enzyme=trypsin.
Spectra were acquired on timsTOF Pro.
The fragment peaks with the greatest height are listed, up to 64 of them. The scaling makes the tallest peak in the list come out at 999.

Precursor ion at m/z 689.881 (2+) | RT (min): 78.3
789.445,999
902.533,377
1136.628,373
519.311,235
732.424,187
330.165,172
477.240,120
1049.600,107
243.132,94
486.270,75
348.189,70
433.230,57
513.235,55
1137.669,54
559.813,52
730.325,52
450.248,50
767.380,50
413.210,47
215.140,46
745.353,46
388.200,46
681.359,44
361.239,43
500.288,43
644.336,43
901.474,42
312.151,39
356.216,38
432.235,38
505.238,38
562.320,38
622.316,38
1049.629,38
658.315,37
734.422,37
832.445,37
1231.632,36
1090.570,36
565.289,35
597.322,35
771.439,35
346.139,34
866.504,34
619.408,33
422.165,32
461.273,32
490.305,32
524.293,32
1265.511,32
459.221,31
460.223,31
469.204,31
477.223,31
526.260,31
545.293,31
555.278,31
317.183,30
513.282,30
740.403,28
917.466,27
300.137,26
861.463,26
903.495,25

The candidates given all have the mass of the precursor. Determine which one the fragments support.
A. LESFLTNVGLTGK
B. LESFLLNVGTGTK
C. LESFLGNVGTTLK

Pick C, LESFLGNVGTTLK. b and y ions matched to peaks: 7 for A, 8 for B and 11 for C.

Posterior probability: 0.99
Fragment annotation: 215.140 a2, 243.132 b2, 312.151 b3-H2O, 330.165 b3, 348.189 internal SFL, 361.239 y3, 459.221 b4-H2O, 477.240 b4, 519.311 y5, 559.813 y11-H2O²⁺, 681.359 p-NH3²⁺, 732.424 y7, 771.439 y8-H2O, 789.445 y8, 902.533 y9, 917.466 b9, 1049.600 y10, 1136.628 y11